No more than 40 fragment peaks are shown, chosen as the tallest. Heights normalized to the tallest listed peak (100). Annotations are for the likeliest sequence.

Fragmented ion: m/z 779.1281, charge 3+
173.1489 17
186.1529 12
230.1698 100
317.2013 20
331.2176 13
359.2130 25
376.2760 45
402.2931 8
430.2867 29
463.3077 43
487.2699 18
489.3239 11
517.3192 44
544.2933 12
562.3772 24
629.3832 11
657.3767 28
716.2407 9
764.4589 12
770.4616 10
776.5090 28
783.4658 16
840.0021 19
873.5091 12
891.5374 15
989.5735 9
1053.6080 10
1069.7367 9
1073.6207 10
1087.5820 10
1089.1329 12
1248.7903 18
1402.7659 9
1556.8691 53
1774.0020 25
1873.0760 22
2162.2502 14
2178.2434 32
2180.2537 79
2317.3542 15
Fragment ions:
- 230.1698: tag ion
- 376.2760: y(1)
- 463.3077: y(2)
- 776.5090: y(5)
- 657.3767: b(4)
- 359.2130: b(1)
- 1774.0020: b(12)
- 562.3772: y(3)
- 1873.0760: b(13)
- 840.0021: y(11)(2+)
- 1248.7903: y(7)
- 487.2699: b(2)
- 783.4658: y(10)(2+)
- 891.5374: y(6)
- 331.2176: a(1)
- 544.2933: b(3)
- 629.3832: a(4)
- 1087.5820: b(8)
- 770.4616: b(5)
Assignment: (tmt)-EQGLLSTEK(tmt)DTLVSK(tmt), firm
Modifications: a TMT 6/10/11-plex tag on the N-terminus, a TMT 6/10/11-plex tag on K9 and a TMT 6/10/11-plex tag on K15
Monoisotopic mass: 2334.3615 Da
Share of listed intensity explained: 53%
Bond coverage: 11 of 14
Precursor neutral mass: 2334.362 Da

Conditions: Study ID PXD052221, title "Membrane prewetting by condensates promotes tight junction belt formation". Sample from Canis lupus familiaris. Sample conditions: strain: MDCK-II. The protein sample was treated with trypsin for digestion. The measurements were made on Orbitrap Fusion Lumos.